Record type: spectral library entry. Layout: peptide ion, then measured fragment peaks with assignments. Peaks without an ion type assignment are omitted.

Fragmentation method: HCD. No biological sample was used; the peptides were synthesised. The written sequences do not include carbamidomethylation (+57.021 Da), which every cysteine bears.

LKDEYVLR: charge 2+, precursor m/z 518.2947
MZ=175.119|INT=0.04 [y1]
MZ=225.158|INT=0.02 [b2-NH3]
MZ=242.186|INT=0.36 [b2]
MZ=288.203|INT=0.04 [y2]
MZ=357.212|INT=0.07 [b3]
MZ=387.269|INT=0.04 [y3]
MZ=453.240|INT=0.01 [y7-NH3 2+]
MZ=461.753|INT=0.46 [y7 2+]
MZ=486.255|INT=0.06 [b4]
MZ=550.334|INT=0.12 [y4]
MZ=649.318|INT=0.02 [b5]
MZ=679.377|INT=0.11 [y5]
MZ=794.405|INT=1.00 [y6]
MZ=861.477|INT=0.02 [b7]
MZ=922.498|INT=0.02 [y7]
Reliability: firm, 99%

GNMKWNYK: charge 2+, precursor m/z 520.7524
MZ=129.102|INT=0.63 [y1-H2O]
MZ=136.076|INT=0.23 [imm. Y]
MZ=147.113|INT=0.41 [y1]
MZ=155.045|INT=0.10 [b2-NH3]
MZ=172.072|INT=0.49 [b2]
MZ=260.143|INT=0.12 [MK internal]
MZ=275.116|INT=0.06 [a3]
MZ=286.084|INT=0.05 [b3-NH3]
MZ=292.165|INT=0.04 [y2-H2O]
MZ=303.112|INT=0.13 [b3]
MZ=310.176|INT=0.26 [y2]
MZ=369.700|INT=0.05 [y5 2+]
MZ=414.179|INT=0.09 [b4-NH3]
MZ=424.218|INT=0.20 [y3]
MZ=431.207|INT=0.05 [b4]
MZ=435.220|INT=0.53 [y6 2+]
MZ=483.728|INT=0.17 [y7-NH3 2+]
MZ=492.243|INT=0.32 [y7 2+]
MZ=511.747|INT=0.29 [precursor-H2O 2+]
MZ=512.240|INT=0.94 [precursor-NH3 2+]
MZ=610.298|INT=1.00 [y4]
MZ=617.286|INT=0.11 [b5]
MZ=714.301|INT=0.04 [b6-NH3]
MZ=731.329|INT=0.25 [b6]
MZ=738.393|INT=0.56 [y5]
MZ=866.397|INT=0.05 [a7]
MZ=869.433|INT=0.44 [y6]
MZ=877.370|INT=0.06 [b7-NH3]
MZ=894.393|INT=0.26 [b7]
Reliability: firm, 99%

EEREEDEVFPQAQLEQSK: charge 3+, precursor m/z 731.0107
MZ=120.081|INT=0.94 [imm. F]
MZ=129.103|INT=0.04 [y1-H2O]
MZ=147.113|INT=0.05 [y1]
MZ=198.124|INT=0.07 [PQ-CO internal]
MZ=200.103|INT=0.04 [QA internal]
MZ=226.119|INT=0.33 [PQ internal]
MZ=234.145|INT=0.11 [y2]
MZ=245.077|INT=0.03 [ED internal]
MZ=245.128|INT=0.03 [FP internal]
MZ=297.156|INT=0.11 [PQA internal]
MZ=344.193|INT=0.05 [y3-H2O]
MZ=345.177|INT=0.06 [y3-NH3]
MZ=362.204|INT=0.10 [y3]
MZ=371.192|INT=0.03 [QLE internal]
MZ=373.187|INT=0.03 [FPQ internal]
MZ=415.193|INT=0.03 [b3]
MZ=425.215|INT=0.11 [PQAQ internal]
MZ=450.174|INT=0.02 [b7-H2O 2+]
MZ=457.242|INT=0.06 [y8-H2O 2+]
MZ=459.179|INT=0.06 [b7 2+]
MZ=473.236|INT=0.05 [y4-H2O]
MZ=491.247|INT=0.16 [y4]
MZ=505.767|INT=0.03 [y9-H2O 2+]
MZ=506.260|INT=0.19 [y9-NH3 2+]
MZ=508.713|INT=0.03 [b8 2+]
MZ=514.773|INT=1.00 [y9 2+]
MZ=538.300|INT=0.07 [PQAQL internal]
MZ=588.307|INT=0.16 [y10 2+]
MZ=604.331|INT=0.19 [y5]
MZ=667.342|INT=0.07 [PQAQLE internal]
MZ=673.278|INT=0.03 [b5]
MZ=714.380|INT=0.03 [y6-H2O]
MZ=715.365|INT=0.08 [y6-NH3]
MZ=770.296|INT=0.06 [b6-H2O]
MZ=788.307|INT=0.26 [b6]
MZ=803.427|INT=0.46 [y7]
MZ=889.356|INT=0.05 [a7]
MZ=899.332|INT=0.05 [b7-H2O]
MZ=913.480|INT=0.02 [y8-H2O]
MZ=914.460|INT=0.11 [y8-NH3]
MZ=917.350|INT=0.75 [b7]
MZ=931.486|INT=0.15 [y8]
MZ=988.424|INT=0.14 [a8]
MZ=998.405|INT=0.05 [b8-H2O]
MZ=1010.530|INT=0.03 [y9-H2O]
MZ=1011.515|INT=0.04 [y9-NH3]
MZ=1016.419|INT=0.80 [b8]
MZ=1028.539|INT=0.79 [y9]
MZ=1135.492|INT=0.25 [a9]
MZ=1145.477|INT=0.04 [b9-H2O]
MZ=1163.488|INT=0.51 [b9]
MZ=1175.610|INT=0.06 [y10]
Reliability: firm, 99%

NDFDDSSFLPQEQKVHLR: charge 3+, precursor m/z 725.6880
MZ=120.081|INT=0.40 [imm. F]
MZ=175.119|INT=0.10 [y1]
MZ=185.056|INT=0.11 [DS-H2O internal]
MZ=202.082|INT=0.25 [a2]
MZ=203.066|INT=0.03 [DS internal]
MZ=212.066|INT=0.04 [b2-H2O]
MZ=213.051|INT=0.05 [b2-NH3]
MZ=226.119|INT=0.07 [PQ internal]
MZ=230.077|INT=0.52 [b2]
MZ=235.108|INT=0.18 [SF internal]
MZ=263.102|INT=0.07 [DF internal]
MZ=288.203|INT=0.06 [y2]
MZ=304.130|INT=0.08 [SSF-H2O internal]
MZ=322.140|INT=0.07 [SSF internal]
MZ=355.160|INT=0.06 [PQE internal]
MZ=359.133|INT=0.03 [b3-H2O]
MZ=360.118|INT=0.07 [b3-NH3]
MZ=377.145|INT=0.17 [b3]
MZ=378.129|INT=0.09 [DFD internal]
MZ=425.262|INT=0.18 [y3]
MZ=483.222|INT=0.03 [PQEQ internal]
MZ=492.172|INT=0.03 [b4]
MZ=510.786|INT=0.05 [y8-NH3 2+]
MZ=519.293|INT=0.04 [y8 2+]
MZ=524.333|INT=0.11 [y4]
MZ=559.312|INT=0.05 [y9-NH3 2+]
MZ=567.823|INT=1.00 [y9 2+]
MZ=611.317|INT=0.04 [PQEQK internal]
MZ=624.366|INT=0.21 [y10 2+]
MZ=652.429|INT=0.08 [y5]
MZ=697.903|INT=0.10 [y11 2+]
MZ=741.414|INT=0.14 [y12 2+]
MZ=780.487|INT=0.10 [y6]
MZ=784.931|INT=0.20 [y13 2+]
MZ=842.445|INT=0.17 [y14 2+]
MZ=890.954|INT=0.05 [y15-H2O 2+]
MZ=899.959|INT=0.22 [y15 2+]
MZ=909.527|INT=0.10 [y7]
MZ=973.494|INT=0.17 [y16 2+]
MZ=1037.581|INT=0.06 [y8]
MZ=1117.615|INT=0.06 [y9-NH3]
MZ=1134.639|INT=0.92 [y9]
MZ=1247.724|INT=0.09 [y10]
Reliability: firm, 99%

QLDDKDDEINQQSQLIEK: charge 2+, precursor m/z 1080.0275
MZ=101.070|INT=0.07 [a1]
MZ=129.103|INT=0.38 [y1-H2O]
MZ=130.086|INT=0.08 [y1-NH3]
MZ=147.113|INT=0.29 [y1]
MZ=214.156|INT=0.20 [a2]
MZ=216.097|INT=0.13 [QS internal]
MZ=242.149|INT=0.14 [b2]
MZ=244.130|INT=0.10 [DK internal]
MZ=258.145|INT=0.35 [y2-H2O]
MZ=276.156|INT=0.42 [y2]
MZ=329.181|INT=0.12 [a3]
MZ=339.165|INT=0.12 [b3-H2O]
MZ=340.151|INT=0.11 [b3-NH3]
MZ=344.148|INT=0.11 [LDD internal]
MZ=389.239|INT=0.31 [y3]
MZ=454.196|INT=0.16 [b4-H2O]
MZ=502.325|INT=0.27 [y4]
MZ=698.289|INT=0.23 [b6-NH3]
MZ=717.412|INT=0.27 [y6]
MZ=812.347|INT=0.09 [b7-H2O]
MZ=813.332|INT=0.25 [b7-NH3]
MZ=830.357|INT=0.08 [b7]
MZ=845.468|INT=0.18 [y7]
MZ=877.407|INT=0.08 [b15-NH3 2+]
MZ=901.951|INT=0.09 [y15 2+]
MZ=942.372|INT=0.11 [b8-NH3]
MZ=1054.480|INT=0.11 [b9-H2O]
MZ=1055.466|INT=0.20 [b9-NH3]
MZ=1071.033|INT=0.26 [precursor-H2O 2+]
MZ=1071.519|INT=1.00 [precursor-NH3 2+]
MZ=1087.580|INT=0.38 [y9]
MZ=1186.517|INT=0.08 [b10]
MZ=1200.656|INT=0.16 [y10]
MZ=1329.722|INT=0.12 [y11]
MZ=1444.718|INT=0.09 [y12]
MZ=1559.763|INT=0.17 [y13]
Reliability: firm, 99%